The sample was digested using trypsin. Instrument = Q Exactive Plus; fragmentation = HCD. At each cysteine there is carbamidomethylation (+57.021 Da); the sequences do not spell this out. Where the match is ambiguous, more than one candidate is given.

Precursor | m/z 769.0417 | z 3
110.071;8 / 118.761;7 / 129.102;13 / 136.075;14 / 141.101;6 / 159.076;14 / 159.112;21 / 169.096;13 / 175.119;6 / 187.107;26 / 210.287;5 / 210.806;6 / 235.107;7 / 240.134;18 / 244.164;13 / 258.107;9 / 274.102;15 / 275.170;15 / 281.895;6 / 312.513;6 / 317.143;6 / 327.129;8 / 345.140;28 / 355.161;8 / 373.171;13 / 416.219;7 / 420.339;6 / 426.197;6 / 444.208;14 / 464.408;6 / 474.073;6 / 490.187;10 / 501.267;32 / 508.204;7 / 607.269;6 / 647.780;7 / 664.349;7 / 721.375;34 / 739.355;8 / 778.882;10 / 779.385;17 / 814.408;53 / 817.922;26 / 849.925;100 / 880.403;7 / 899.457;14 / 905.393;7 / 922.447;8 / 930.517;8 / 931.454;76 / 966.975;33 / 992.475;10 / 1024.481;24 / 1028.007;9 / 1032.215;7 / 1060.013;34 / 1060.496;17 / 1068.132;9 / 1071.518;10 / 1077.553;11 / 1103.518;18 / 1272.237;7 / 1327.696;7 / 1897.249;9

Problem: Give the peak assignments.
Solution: y3 = 275.170; y5 = 501.267; y9 = 930.517; y10 = 1077.553; y12 = 1327.696; y12^2 = 664.349; y14^2 = 721.375; y15^2 = 778.882; y16^2 = 814.408; y17^2 = 849.925; y18^2 = 931.454; y19^2 = 966.975; y20^2 = 1024.481; y21^2 = 1060.013; y22^2 = 1103.518; b2 = 187.107; b4 = 373.171; b5 = 444.208; b6 = 607.269; y1-H2O = 129.102; y17-CH4SO^2 = 817.922; y18-CH4SO^2 = 899.457; y18-H2O^2 = 922.447; y21-CH4SO^2 = 1028.007; y22-CH4SO^2 = 1071.518; b2-H2O = 169.096; b3-H2O = 240.134; b4-H2O = 355.161; b5-H2O = 426.197; a2 = 159.112; internal SA = 159.076; internal AY = 235.107; internal ADA = 258.107; internal SAD = 274.102; internal SADA = 345.140; immonium H = 110.071; immonium Y = 136.075; y15^2 13C = 779.385

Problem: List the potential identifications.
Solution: VSADAYAADGGHLM(ox)LSTKPEAGK
Probability correct: 0.99

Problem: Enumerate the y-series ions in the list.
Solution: y3, y5, y9, y10, y12, y14, y15, y16, y17, y18, y19, y20, y21 and y22.

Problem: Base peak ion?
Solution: mz=849.925; ion=y17^2; description=the last 17 residues (AADGGHLMLSTKPEAGK), charge 2+

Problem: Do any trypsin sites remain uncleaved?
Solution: It has none.